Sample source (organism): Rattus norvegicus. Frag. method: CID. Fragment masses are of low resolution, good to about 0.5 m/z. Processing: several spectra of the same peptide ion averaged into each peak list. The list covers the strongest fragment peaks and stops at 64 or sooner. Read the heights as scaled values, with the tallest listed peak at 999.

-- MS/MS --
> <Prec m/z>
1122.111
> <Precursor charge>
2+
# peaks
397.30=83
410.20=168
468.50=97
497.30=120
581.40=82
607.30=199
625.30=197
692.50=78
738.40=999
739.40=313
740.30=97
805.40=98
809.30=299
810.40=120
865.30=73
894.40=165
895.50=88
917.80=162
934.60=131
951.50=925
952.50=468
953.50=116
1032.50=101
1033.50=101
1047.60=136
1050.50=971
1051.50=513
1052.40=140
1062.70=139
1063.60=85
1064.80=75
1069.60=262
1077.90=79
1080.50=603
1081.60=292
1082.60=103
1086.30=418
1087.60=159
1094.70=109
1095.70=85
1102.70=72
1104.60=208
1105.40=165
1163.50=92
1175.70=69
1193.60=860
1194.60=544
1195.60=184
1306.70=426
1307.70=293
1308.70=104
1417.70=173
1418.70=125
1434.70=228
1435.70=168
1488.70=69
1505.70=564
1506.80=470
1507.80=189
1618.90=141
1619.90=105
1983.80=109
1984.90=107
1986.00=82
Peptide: Q(pyro)GLQSQIAQILEGGQQLAHLK (confident)
Modifications: cyclisation to pyroglutamate on Q1
Bond coverage: 12 of 20
Protein's organism: Rattus norvegicus
Explained peaks: y3 (397.30); y5 (581.40); y8 (894.40); y9 (951.50); y10 (1080.50); y11 (1193.60); y12 (1306.70); y13 (1434.70); y14 (1505.70); y15 (1618.90); y17++ (917.80); b4 (410.20); b5 (497.30); b6 (625.30); b7 (738.40); b8 (809.30); b10 (1050.50); b11 (1163.50); y6-NH3 (692.50); y11-H2O (1175.70); y13-NH3 (1417.70); y14-NH3 (1488.70); b6-H2O (607.30); b10-H2O (1032.50); b10-NH3 (1033.50); b7 13C (739.40); b8 13C (810.40); y8 13C (895.50); y9 13C (952.50); b10 13C (1051.50); y10 13C (1081.60); y11 13C (1194.60); y12 13C (1307.70); y13-NH3 13C (1418.70); y13 13C (1435.70); y14 13C (1506.80); y15 13C (1619.90)